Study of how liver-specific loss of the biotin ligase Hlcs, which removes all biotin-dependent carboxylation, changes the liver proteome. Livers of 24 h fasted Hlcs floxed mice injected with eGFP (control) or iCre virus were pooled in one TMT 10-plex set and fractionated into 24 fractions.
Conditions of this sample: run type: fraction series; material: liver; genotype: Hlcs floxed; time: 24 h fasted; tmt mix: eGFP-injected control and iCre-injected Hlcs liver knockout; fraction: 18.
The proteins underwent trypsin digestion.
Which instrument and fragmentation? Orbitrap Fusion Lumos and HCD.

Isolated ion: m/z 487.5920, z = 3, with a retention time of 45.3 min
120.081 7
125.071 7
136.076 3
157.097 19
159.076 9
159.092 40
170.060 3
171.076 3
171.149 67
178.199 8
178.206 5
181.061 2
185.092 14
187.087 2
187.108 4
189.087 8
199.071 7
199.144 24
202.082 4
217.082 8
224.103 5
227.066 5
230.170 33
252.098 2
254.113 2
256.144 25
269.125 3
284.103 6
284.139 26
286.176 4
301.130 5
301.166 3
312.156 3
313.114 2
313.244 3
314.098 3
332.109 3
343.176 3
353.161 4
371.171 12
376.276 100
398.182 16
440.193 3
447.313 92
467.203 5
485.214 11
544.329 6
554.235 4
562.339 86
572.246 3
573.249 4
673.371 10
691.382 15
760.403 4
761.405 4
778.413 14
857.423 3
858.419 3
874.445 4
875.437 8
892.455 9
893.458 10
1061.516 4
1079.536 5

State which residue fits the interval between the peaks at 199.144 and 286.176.
The gap equals 87.032 and corresponds to serine (S), which has a residue mass of 87.032.

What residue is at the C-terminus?
Residue: lysine (K).

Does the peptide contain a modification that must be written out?
Yes, namely a TMT 6/10/11-plex tag on K11.

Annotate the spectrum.
- y1, 376.276
- y2, 447.313
- y3, 562.339
- y4, 691.382
- y5, 778.413
- y6, 892.455
- b2, 199.144
- b3, 286.176
- y3-H2O, 544.329
- y4-H2O, 673.371
- y5-H2O, 760.403
- y6-H2O, 874.445
- y6-NH3, 875.437
- y7-NH3, 1061.516
- a2, 171.149
- SP-CO internal, 157.097
- SP internal, 185.092
- VS internal, 187.108
- SE-CO internal, 189.087
- SE-H2O internal, 199.071
- NS internal, 202.082
- SE internal, 217.082
- PW-CO internal, 256.144
- PW internal, 284.139
- WN internal, 301.130
- SED-H2O internal, 314.098
- SED internal, 332.109
- SPW-H2O internal, 353.161
- SPW internal, 371.171
- PWN internal, 398.182
- SPWN internal, 485.214
- immonium W, 159.092
- whole tag, 230.170

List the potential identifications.
VVSPWNSEDAK(+229.16)
Assignment confidence: firm, 99%

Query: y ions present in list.
y1, y2, y3, y4, y5 and y6.